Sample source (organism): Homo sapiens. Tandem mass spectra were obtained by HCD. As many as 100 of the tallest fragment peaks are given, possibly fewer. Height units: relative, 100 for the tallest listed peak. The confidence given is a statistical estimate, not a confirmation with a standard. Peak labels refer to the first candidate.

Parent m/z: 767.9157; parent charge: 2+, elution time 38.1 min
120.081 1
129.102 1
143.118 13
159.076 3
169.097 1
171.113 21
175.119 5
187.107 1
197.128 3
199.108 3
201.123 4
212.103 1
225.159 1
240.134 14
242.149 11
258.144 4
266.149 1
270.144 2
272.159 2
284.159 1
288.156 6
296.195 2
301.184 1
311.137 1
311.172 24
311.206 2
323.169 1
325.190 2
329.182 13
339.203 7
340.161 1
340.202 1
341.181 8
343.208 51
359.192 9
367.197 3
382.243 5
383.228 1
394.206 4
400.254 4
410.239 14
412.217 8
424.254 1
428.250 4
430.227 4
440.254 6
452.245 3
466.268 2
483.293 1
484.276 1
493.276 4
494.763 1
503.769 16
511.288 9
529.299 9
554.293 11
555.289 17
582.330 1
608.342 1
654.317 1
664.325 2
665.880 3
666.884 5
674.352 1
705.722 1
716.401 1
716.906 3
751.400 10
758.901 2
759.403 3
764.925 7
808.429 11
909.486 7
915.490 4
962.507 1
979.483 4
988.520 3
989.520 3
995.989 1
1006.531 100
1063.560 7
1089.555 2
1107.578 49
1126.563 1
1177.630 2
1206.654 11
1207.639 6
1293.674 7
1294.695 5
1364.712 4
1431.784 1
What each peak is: 175.119 = y1, 343.208 = y3, 555.289 = y5, 808.429 = y8, 909.486 = y9, 1006.531 = y10, 503.769 = y10²⁺, 1107.578 = y11, 554.293 = y11²⁺, 1206.654 = y12, 1293.674 = y13, 1364.712 = y14, 171.113 = b2, 242.149 = b3, 329.182 = b4, 428.250 = b5, 529.299 = b6, 988.520 = y10-H2O, 494.763 = y10-H2O²⁺, 674.352 = y14-NH3²⁺, 311.172 = b4-H2O, 410.239 = b5-H2O, 511.288 = b6-H2O, 608.342 = b7-H2O, 143.118 = a2, 301.184 = a4, 400.254 = a5, 758.901 = parent-H2O²⁺, 759.403 = parent-NH3²⁺, 159.076 = int. AS, 169.097 = int. PA, 187.107 = int. SV, 197.128 = int. PV, 199.108 = int. TP, 201.123 = int. VT, 240.134 = int. VAS-H2O, 258.144 = int. VAS, 270.144 = int. SVT-H2O, 288.156 = int. SVT, 359.192 = int. ASVT, 989.520 = y10-H2O+i
Candidate sequences: {"AVASVTPTGPVPDPAR": 0.99}
Chemical formula: C67H111N19O22
Share of listed intensity explained: 77%
Bonds covered: 10 of 15
Protein: GAS2-like protein 1 (GAS2L1, Q99501)
Position in protein: 534-549
Species: Homo sapiens
Observed mass: 1533.817 Da
Residues the ladder does not order: A1-V2, G9-V11, P12-D13, P14-A15